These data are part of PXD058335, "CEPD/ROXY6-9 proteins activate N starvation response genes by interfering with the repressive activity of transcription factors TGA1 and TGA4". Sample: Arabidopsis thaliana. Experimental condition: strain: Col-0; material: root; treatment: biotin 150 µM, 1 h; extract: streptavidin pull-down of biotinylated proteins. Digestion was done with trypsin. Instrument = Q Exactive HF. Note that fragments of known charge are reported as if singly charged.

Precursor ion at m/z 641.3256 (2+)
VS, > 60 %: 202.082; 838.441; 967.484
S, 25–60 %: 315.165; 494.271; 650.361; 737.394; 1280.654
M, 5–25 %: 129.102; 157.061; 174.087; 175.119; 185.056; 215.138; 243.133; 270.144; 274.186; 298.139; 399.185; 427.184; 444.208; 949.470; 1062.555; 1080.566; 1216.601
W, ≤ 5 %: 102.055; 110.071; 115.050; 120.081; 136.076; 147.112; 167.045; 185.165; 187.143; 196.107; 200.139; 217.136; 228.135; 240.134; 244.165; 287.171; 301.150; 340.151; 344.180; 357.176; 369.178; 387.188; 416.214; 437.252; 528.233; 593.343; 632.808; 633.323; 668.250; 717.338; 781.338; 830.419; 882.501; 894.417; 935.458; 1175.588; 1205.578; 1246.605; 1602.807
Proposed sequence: SNLETSGVGYVR (prob. 99%)
Mods: none; Elemental formula: C54H88N16O20; Matched intensity: 75%; Observed mass: 1280.637 Da; Residues whose order the peaks leave open: S1-N2
Assignments: immonium E = 102.055, immonium Y = 136.076, a2 = 174.087, y1 = 175.119, b2-NH3 = 185.056, int NL-CO = 200.139, b2 = 202.082, int LE-CO = 215.138, int NL = 228.135, int LE = 243.133, y2 = 274.186, a3 = 287.171, b3-NH3 = 298.139, int SGVG = 301.150, b3 = 315.165, int LET = 344.180, int NLE = 357.176, a4 = 416.214, b4-NH3 = 427.184, y3 = 437.252, b4 = 444.208, y4 = 494.271, b5-NH3 = 528.233, y5 = 593.343, parent-NH3^2 = 632.808, y6 = 650.361, y7 = 737.394, y8 = 838.441, y9-H2O = 949.470, y9 = 967.484, y10-H2O = 1062.555, y10 = 1080.566